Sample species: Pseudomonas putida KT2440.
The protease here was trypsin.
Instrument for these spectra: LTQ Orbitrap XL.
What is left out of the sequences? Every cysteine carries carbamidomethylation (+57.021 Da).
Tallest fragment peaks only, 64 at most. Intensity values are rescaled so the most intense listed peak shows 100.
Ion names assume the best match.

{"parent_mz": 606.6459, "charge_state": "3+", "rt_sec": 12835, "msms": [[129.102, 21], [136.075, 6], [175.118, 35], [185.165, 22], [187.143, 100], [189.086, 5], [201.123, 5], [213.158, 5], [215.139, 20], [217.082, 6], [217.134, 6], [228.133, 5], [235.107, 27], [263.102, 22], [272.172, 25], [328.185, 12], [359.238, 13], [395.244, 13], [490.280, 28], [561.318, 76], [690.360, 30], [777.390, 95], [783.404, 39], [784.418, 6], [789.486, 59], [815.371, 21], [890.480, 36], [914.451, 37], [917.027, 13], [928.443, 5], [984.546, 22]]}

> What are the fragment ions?
175.118 = y1, 359.238 = y3, 490.280 = y4, 561.318 = y5, 690.360 = y6, 777.390 = y7, 890.480 = y8, 213.158 = b2, 328.185 = b3, 815.371 = b9, 928.443 = b10, 185.165 = a2, 189.086 = internal-SE-CO, 201.123 = internal-LS, 217.082 = internal-SE, 228.133 = internal-GGI

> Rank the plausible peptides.
VLDVGCGGGILSEAMALR - confident, 99%

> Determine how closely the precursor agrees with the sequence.
Expected m/z 606.6465; deviation -0.9 ppm.

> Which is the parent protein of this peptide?
Ubiquinone biosynthesis O-methyltransferase (ubiG, Q88M10), residues 51 to 68.

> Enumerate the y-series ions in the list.
y1, y3, y4, y5, y6, y7 and y8.